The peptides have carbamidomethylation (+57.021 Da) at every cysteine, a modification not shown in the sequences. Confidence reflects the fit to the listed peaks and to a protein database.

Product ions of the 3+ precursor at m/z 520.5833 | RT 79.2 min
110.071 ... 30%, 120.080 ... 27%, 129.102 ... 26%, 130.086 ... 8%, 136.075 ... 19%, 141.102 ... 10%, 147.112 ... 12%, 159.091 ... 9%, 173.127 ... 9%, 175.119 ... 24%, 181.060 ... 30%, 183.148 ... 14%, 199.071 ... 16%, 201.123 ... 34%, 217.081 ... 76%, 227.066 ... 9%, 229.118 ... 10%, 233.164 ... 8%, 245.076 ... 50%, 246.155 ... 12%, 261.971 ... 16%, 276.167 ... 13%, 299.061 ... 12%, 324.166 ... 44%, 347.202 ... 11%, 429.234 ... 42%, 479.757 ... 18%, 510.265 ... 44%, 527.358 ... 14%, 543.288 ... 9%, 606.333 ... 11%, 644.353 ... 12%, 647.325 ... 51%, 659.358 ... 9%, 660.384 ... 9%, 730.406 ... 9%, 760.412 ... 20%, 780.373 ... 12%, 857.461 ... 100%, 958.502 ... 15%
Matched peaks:
y1 175.119
y2 246.155
y3 347.202
y4 510.265
y5 647.325
y5^2 324.166
y6 760.412
y7 857.461
y7^2 429.234
y8 958.502
y8^2 479.757
b2 245.076
b2-H2O 227.066
a2 217.081
precursor^2 780.373
internal DL-CO 201.123
internal DL 229.118
immonium H 110.071
immonium Y 136.075
Peptide call: DEEDLTPLHYTAR - 0.99
PTMs: none
Bonds covered: 9 of 12
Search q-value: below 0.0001
Observed mass: 1558.728 Da

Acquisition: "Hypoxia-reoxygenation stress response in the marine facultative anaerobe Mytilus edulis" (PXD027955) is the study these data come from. Taxon: Mytilus edulis. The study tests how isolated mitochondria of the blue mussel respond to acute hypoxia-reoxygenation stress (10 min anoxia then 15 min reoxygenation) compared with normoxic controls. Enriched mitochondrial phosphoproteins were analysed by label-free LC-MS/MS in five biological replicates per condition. Recorded for this sample: material: digestive gland mitochondria; extract: phosphoprotein enrichment; treatment: normoxic control. Proteolysis: trypsin. The peptides were measured on Q Exactive.